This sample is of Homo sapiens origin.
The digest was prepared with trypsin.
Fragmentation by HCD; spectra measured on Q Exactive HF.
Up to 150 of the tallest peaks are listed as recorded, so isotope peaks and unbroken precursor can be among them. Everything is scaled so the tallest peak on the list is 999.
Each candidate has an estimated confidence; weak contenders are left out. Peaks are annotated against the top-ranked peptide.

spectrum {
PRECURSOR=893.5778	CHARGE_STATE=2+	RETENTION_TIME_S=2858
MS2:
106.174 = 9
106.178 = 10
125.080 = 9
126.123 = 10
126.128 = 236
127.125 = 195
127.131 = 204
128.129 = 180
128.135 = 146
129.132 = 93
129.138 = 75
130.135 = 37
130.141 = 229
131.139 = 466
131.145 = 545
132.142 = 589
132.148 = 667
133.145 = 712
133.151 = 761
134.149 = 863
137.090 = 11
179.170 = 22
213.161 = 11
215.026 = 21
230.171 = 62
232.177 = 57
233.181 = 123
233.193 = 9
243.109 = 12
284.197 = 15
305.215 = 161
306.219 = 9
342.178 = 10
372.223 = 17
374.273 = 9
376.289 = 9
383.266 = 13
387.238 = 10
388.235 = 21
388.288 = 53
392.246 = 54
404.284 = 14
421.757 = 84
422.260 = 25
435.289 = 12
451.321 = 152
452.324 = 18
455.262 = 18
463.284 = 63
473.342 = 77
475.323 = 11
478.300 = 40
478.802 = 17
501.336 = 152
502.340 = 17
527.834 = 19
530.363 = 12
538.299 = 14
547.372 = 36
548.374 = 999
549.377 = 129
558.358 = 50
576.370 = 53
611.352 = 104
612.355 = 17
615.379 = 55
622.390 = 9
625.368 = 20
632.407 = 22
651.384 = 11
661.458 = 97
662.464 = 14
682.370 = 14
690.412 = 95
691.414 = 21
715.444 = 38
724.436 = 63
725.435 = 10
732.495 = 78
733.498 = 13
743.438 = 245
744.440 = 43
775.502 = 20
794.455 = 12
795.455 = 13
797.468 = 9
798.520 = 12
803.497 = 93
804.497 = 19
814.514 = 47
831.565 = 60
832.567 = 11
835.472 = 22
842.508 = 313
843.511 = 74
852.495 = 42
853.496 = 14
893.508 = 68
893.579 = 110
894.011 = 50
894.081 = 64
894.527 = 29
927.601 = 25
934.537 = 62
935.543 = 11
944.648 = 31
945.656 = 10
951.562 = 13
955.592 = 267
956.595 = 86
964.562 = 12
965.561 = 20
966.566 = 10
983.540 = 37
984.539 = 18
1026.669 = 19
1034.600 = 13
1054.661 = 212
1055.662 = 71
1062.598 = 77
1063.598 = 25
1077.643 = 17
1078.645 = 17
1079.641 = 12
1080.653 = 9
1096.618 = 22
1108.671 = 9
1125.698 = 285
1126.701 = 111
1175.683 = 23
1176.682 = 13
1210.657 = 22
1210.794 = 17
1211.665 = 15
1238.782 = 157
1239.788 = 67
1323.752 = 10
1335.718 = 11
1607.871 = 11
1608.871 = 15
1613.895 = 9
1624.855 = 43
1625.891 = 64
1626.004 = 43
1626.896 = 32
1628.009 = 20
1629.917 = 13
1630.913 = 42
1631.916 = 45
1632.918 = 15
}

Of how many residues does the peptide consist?
12 residues.

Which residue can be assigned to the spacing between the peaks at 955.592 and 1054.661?
Between the peaks lies a gap of 99.069, matching valine (V), for which the residue mass is 99.068.

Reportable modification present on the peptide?
Yes. To report: a TMTpro tag on the N-terminus and a TMTpro tag on K12.

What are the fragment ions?
| m/z | ion |
|---|---|
| 451.32 | y1 +K(tmtpro) |
| 548.37 | y2 +P |
| 661.46 | y3 +I |
| 732.50 | y4 +A |
| 831.57 | y5 +V |
| 944.65 | y6 +I |
| 501.34 | b2 +(tmtpro)-PV |
| 558.36 | b3 +G |
| 615.38 | b4 +G |
| 743.44 | b5 +Q |
| 842.51 | b6 +V |
| 955.59 | b7 +I |
| 1054.66 | b8 +V |
| 1125.70 | b9 +A |
| 1238.78 | b10 +I |
| 1108.67 | b9-NH3 |
| 374.27 | a1 |
| 473.34 | a2 |
| 530.36 | a3 |
| 715.44 | a5 |
| 814.51 | a6 |
| 927.60 | a7 |
| 1026.67 | a8 |
| 1210.79 | a10 |
| 893.58 | p^2+ |
| 213.16 | internal-VI |
| 243.11 | internal-GGQ |
| 284.20 | internal-IVA |
| 342.18 | internal-VGGQ |
| 383.27 | internal-VIVA |
| 305.22 | tag ion |
| 126.12 | reporter ion |
| 126.13 | reporter ion |
| 127.13 | reporter ion |
| 127.13 | reporter ion |
| 128.13 | reporter ion |
| 128.14 | reporter ion |
| 129.13 | reporter ion |
| 129.14 | reporter ion |
| 130.14 | reporter ion |
| 130.14 | reporter ion |
| 131.14 | reporter ion |
| 131.15 | reporter ion |
| 132.14 | reporter ion |
| 132.15 | reporter ion |
| 133.15 | reporter ion |
| 133.15 | reporter ion |
| 134.15 | reporter ion |
| 306.22 | tag ion 13C |
| 452.32 | y1 13C |
| 502.34 | b2 13C |
| 549.38 | y2 13C |
| 662.46 | y3 13C |
| 733.50 | y4 13C |
| 744.44 | b5 13C |
| 832.57 | y5 13C |
| 843.51 | b6 13C |
| 894.08 | p^2+ 13C |
| 945.66 | y6 13C |
| 956.60 | b7 13C |
| 1055.66 | b8 13C |
| 1126.70 | b9 13C |
| 1239.79 | b10 13C |

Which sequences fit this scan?
(tmtpro)-PVGGQVIVAIPK(tmtpro) (confidence 99%)

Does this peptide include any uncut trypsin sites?
No missed sites.